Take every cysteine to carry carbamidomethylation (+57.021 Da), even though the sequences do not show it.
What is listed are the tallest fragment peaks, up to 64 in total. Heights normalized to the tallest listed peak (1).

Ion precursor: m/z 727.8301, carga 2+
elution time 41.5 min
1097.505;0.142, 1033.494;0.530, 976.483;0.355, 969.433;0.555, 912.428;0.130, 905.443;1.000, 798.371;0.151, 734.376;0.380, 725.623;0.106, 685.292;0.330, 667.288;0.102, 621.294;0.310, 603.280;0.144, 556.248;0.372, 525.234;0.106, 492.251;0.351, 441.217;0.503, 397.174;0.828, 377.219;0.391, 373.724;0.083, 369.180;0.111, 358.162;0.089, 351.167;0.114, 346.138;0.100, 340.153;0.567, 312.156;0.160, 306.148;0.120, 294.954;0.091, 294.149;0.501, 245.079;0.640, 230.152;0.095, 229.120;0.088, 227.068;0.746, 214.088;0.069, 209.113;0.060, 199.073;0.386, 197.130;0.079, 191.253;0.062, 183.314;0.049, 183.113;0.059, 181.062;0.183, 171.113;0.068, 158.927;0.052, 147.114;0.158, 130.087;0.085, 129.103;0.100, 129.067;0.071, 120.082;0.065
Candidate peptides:
#1 EDLGAGNLEDFM[Oxidation]K	99%
Species: Homo sapiens
Stretches of unproven order: E1-D2, G4-A5
Ion assignments: {"immonium F": 120.082, "int(GA)": 129.067, "y1-H2O": 129.103, "y1-NH3": 130.087, "y1": 147.114, "int(LG)": 171.113, "b2-H2O": 227.068, "int(DL)": 229.120, "y2-CH4SO": 230.152, "b2": 245.079, "y2": 294.149, "b3-H2O": 340.153, "b3": 358.162, "y3-CH4SO": 377.219, "b4-H2O": 397.174, "y3": 441.217, "y4-CH4SO": 492.251, "b6-H2O": 525.234, "y4": 556.248, "y5-CH4SO": 621.294, "y5-H2O": 667.288, "y5": 685.292, "y6-CH4SO": 734.376, "y6": 798.371, "y8-CH4SO": 905.443, "y7": 912.428, "y8": 969.433, "y9-CH4SO": 976.483, "y10-CH4SO": 1033.494, "y10": 1097.505}

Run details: The biological source of the sample is Homo sapiens. Protein digestion was performed with trypsin. Spectra were acquired by HCD fragmentation.